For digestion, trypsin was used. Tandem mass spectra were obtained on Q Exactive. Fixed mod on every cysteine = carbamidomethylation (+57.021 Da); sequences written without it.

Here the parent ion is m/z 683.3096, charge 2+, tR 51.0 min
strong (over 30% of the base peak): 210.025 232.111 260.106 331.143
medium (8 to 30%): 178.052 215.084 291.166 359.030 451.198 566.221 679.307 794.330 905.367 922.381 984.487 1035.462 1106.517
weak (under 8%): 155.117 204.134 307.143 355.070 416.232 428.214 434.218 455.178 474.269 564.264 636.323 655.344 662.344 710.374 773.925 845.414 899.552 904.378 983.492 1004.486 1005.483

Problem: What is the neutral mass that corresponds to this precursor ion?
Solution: 1364.605 Da = 2 × (m/z − 1.00728).

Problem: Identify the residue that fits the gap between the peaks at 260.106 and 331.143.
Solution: The distance between the peaks is 71.037, which fits the residue mass of alanine (A), 71.037.

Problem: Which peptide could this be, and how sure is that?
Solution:
- CVAIQDIDCSGK (confidence 0.99)

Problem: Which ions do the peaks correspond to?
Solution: 204.134 y2; 232.111 a2; 260.106 b2; 291.166 y3; 331.143 b3; 428.214 internal AIQD; 451.198 y4; 566.221 y5; 679.307 y6; 794.330 y7; 904.378 y8-H2O; 905.367 y8-NH3; 922.381 y8; 1035.462 y9; 1106.517 y10

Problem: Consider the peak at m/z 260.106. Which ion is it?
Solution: The peak at m/z 260.106 comes from b2, that is, the first 2 residues (CV), charge 1+.

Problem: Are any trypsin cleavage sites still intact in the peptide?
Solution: Missed cleavages: none.

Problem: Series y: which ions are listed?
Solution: y2, y3, y4, y5, y6, y7, y8, y9 and y10.